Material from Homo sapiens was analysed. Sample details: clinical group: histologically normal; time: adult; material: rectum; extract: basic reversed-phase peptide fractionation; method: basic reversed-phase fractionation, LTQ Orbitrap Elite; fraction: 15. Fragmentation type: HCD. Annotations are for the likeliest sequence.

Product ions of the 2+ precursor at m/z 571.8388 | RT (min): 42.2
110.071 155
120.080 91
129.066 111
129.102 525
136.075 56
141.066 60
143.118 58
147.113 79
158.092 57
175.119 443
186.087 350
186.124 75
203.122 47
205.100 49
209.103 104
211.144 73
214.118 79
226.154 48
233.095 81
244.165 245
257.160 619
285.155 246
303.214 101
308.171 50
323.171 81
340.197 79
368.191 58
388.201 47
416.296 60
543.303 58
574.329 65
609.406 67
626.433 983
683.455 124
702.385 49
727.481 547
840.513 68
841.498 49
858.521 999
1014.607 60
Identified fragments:
175.119,y1 +R
303.214,y2 +K
416.296,y3 +I
626.433,y5 +PL
727.481,y6 +T
858.521,y7 +M
1014.607,y9 +GV
129.066,b2 +AG
186.087,b3 +G
285.155,b4 +V
609.406,y5-NH3
840.513,y7-H2O
841.498,y7-NH3
158.092,a3
257.160,a4
205.100,MT-CO internal
211.144,PL internal
214.118,GGV internal
233.095,MT internal
Likeliest peptide: AGGVMTPLIKR [0.99]
Mods: none
Calculated monoisotopic mass: 1141.6641 Da
Error: -1.0 ppm
Intensity explained: 70%
Bonds covered: 8 of 10
Protein match: Heat shock-related 70 kDa protein 2 (HSPA2, P54652)
Location: 409-419